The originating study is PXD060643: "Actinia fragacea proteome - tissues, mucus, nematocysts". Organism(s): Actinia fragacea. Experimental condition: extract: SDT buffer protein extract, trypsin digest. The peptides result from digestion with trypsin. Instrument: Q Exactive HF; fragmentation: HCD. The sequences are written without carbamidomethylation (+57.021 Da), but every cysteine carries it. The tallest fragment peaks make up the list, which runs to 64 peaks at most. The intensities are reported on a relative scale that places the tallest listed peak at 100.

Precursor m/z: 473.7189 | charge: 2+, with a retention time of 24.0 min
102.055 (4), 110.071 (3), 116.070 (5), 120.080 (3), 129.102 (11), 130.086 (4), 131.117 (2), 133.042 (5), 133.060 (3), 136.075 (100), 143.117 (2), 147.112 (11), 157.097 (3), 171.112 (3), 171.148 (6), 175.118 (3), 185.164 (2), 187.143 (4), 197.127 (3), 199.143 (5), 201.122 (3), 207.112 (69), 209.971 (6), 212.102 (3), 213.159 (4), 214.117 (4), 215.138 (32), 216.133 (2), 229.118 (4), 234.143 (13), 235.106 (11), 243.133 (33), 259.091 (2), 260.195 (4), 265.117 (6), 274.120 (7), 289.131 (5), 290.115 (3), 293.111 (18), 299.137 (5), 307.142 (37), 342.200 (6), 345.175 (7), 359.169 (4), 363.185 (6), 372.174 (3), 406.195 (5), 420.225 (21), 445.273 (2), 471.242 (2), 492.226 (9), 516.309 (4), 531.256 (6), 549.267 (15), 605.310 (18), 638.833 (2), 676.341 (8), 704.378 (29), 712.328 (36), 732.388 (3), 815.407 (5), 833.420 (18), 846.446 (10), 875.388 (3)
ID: AYYEICK (99%)
PTMs: only the fixed ones
Formula: C43H63N9O13S
Bond coverage: 6 of 6
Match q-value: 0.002
Fragment matches:
mz,ion
147.112,y1
307.142,y2
420.225,y3
549.267,y4
712.328,y5
875.388,y6
235.106,b2
129.102,y1-H2O
130.086,y1-NH3
289.131,y2-H2O
290.115,y2-NH3
531.256,y4-H2O
207.112,a2
215.138,int. EI-CO
243.133,int. EI
265.117,int. YE-CO
274.120,int. IC
293.111,int. YE
406.195,int. YEI
102.055,imm. E
133.042,imm. C(cam)
136.075,imm. Y